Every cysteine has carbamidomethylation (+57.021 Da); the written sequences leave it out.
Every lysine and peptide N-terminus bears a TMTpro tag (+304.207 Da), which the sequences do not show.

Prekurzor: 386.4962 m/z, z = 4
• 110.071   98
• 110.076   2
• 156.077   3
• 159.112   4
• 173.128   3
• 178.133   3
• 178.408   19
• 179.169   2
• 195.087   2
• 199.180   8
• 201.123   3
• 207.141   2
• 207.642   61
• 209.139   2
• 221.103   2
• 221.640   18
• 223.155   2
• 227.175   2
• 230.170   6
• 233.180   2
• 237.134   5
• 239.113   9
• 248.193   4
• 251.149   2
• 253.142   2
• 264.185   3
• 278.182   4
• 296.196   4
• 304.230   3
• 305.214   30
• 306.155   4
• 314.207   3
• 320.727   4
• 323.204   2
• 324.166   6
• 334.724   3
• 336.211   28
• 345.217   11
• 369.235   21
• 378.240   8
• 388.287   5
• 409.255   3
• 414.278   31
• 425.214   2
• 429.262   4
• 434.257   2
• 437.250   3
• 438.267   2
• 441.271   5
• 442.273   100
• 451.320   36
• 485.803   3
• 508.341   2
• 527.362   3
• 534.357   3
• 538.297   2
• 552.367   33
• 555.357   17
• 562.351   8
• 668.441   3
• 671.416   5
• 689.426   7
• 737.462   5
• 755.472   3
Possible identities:
  HILSVHTK	0.50
  HIISVHTK	0.50
Mass alone cannot separate the I and L versions.
Observed mass: 1541.956 Da
Fragment assignments (top candidate): 451.320 (y(1)) | 552.367 (y(2)) | 689.426 (y(3)) | 345.217 (y(3)^2) | 438.267 (y(5)^2) | 442.273 (b(1)) | 221.640 (b(1)^2) | 555.357 (b(2)) | 278.182 (b(2)^2) | 668.441 (b(3)) | 334.724 (b(3)^2) | 755.472 (b(4)) | 378.240 (b(4)^2) | 534.357 (y(2)-18) | 671.416 (y(3)-18) | 336.211 (y(3)-18^2) | 429.262 (y(5)-18^2) | 485.803 (y(6)-18^2) | 737.462 (b(4)-18) | 369.235 (b(4)-18^2) | 414.278 (a(1)) | 527.362 (a(2)) | 173.128 (int. LS-28) | 199.180 (int. IL-28) | 201.123 (int. LS) | 209.139 (int. VH-28) | 221.103 (int. HT-18) | 227.175 (int. IL) | 237.134 (int. VH) | 239.113 (int. HT) | 296.196 (int. ILS-18) | 306.155 (int. SVH-18) | 314.207 (int. ILS) | 324.166 (int. SVH) | 425.214 (int. SVHT) | 437.250 (int. LSVH) | 110.071 (imm(H)) | 305.214 (tag ion)

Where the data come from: Organism of origin: Homo sapiens. Proteolysis: trypsin. MS/MS on Orbitrap Fusion Lumos, fragmentation by HCD.